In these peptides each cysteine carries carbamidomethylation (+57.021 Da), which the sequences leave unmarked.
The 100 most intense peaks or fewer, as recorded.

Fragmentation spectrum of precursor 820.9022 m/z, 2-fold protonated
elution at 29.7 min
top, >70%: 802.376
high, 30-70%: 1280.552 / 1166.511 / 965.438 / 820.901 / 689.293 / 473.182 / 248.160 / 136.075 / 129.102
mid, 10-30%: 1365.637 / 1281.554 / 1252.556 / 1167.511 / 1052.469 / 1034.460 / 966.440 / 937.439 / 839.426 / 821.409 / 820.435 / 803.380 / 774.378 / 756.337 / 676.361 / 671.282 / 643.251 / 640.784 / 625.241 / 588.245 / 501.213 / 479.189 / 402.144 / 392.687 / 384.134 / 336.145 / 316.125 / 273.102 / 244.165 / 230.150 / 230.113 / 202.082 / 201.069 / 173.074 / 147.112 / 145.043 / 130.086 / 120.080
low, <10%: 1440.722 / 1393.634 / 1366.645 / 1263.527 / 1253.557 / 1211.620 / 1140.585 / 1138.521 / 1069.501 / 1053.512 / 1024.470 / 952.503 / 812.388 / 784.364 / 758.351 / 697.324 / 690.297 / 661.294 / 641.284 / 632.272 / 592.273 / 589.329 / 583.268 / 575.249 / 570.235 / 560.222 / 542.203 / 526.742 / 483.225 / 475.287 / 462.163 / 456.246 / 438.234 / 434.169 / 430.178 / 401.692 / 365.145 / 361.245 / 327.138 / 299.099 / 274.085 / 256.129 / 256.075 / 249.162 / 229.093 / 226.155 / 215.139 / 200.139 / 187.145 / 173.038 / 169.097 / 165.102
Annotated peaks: -
Sequences that fit: unassigned
Neutral mass: 1639.790 Da

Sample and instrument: Sample species: Homo sapiens. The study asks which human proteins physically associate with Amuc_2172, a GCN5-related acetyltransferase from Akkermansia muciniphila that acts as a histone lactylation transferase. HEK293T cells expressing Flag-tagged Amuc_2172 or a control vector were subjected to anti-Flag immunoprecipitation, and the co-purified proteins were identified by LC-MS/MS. Sample details: strain: HEK293T; material: cells; genotype: overexpression of Flag-tagged Amuc_2172; treatment: bait: Flag-Amuc_2172; extract: anti-Flag immunoprecipitation. The proteins were cleaved with trypsin. The instrument in this experiment was Orbitrap Fusion Lumos; ions were fragmented by HCD.